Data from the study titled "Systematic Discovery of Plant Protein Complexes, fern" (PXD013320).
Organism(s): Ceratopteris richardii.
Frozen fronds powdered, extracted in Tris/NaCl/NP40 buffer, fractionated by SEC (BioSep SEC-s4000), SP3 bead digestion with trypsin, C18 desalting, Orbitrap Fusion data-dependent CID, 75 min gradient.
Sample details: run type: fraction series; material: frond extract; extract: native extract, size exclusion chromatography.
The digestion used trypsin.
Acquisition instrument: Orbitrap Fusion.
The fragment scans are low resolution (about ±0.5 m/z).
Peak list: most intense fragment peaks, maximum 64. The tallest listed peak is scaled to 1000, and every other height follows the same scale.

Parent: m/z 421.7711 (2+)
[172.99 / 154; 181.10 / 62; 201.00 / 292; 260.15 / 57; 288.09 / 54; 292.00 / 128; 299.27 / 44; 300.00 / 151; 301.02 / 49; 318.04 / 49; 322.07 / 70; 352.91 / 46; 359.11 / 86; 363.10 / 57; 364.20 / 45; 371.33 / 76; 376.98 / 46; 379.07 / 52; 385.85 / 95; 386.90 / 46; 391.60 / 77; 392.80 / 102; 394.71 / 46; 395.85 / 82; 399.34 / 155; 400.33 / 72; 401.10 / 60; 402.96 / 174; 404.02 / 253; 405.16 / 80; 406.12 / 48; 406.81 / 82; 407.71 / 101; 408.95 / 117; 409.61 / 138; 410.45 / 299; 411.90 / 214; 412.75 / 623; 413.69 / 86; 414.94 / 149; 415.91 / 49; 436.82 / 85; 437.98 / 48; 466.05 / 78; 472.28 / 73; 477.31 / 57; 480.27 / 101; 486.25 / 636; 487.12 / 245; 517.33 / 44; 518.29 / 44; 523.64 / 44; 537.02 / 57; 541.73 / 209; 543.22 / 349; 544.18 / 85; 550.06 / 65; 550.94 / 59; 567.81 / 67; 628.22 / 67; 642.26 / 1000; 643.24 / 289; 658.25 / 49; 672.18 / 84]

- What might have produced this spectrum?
  AEVALVLK (99%)

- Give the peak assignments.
  260.15 is y2+; 359.11 is y3+; 472.28 is y4+; 543.22 is y5+; 642.26 is y6+; 201.00 is b2+; 300.00 is b3+; 466.05 is b5-H2O+; 172.99 is a2+; 412.75 is parent-H2O++; 544.18 is y5+ M+1; 643.24 is y6+ M+1

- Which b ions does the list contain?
  b2 and b3.

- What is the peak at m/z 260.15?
  mz=260.15; ion=y2+; description=the last 2 residues (LK), charge 1+

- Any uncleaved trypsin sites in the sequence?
  None were missed.